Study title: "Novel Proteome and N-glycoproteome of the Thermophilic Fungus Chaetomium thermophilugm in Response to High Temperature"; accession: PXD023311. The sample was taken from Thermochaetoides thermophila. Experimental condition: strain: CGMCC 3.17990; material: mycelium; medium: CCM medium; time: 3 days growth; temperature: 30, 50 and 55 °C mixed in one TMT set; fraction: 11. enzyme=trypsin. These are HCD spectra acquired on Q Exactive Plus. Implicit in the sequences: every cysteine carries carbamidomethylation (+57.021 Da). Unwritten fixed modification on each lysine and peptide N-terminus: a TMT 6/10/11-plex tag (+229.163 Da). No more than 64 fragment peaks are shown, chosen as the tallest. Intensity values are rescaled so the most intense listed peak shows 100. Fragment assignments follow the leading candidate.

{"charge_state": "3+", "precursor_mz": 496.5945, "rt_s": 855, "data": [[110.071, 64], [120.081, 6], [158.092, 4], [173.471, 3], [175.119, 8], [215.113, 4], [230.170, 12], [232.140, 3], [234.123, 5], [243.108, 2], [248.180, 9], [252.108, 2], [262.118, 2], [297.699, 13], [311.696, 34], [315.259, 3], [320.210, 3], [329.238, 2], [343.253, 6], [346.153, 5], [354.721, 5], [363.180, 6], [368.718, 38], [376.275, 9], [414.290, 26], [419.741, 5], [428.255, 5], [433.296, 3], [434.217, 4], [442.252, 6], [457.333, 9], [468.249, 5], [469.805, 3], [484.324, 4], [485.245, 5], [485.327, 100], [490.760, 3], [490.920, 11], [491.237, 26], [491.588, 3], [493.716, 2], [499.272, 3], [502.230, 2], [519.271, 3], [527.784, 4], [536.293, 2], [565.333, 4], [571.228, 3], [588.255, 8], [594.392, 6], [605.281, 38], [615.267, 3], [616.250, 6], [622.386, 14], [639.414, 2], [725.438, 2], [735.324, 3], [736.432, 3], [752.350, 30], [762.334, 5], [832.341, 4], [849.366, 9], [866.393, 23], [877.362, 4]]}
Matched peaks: 175.119 y1 +R, 232.140 y2 +G, 363.180 y3 +M, 434.217 y4 +A, 491.237 y5 +G, 605.281 y6 +N, 752.350 y7 +F, 866.393 y8 +N, 502.230 y9^2 +H, 343.253 b1 +L, 414.290 b2 +A, 485.327 b3 +A, 622.386 b4 +H, 311.696 b4^2, 736.432 b5 +N, 368.718 b5^2, 442.252 b6^2 +F, 499.272 b7^2 +N, 527.784 b8^2 +G, 158.092 y1-NH3, 215.113 y2-NH3, 346.153 y3-NH3, 588.255 y6-NH3, 735.324 y7-NH3, 849.366 y8-NH3, 493.716 y9-NH3^2, 490.760 b7-NH3^2, 519.271 b8-NH3^2, 315.259 a1, 457.333 a3, 594.392 a4, 490.920 prec-NH3^3, 234.123 NF-CO internal, 243.108 NGA internal, 252.108 HN internal, 262.118 NF internal, 110.071 H immonium, 120.081 F immonium, 230.170 whole tag
Ranked matches: {"LAAHNFNGAMGR": "99%"}
Calculated monoisotopic mass: 1486.7666 Da
Share of listed intensity explained: 83%
Bond coverage: 11 of 11
Protein: Succinyl-CoA:3-ketoacid-coenzyme A transferase (CTHT_0017510, G0S2K1)
Location: 225-236
Taxon: Chaetomium thermophilum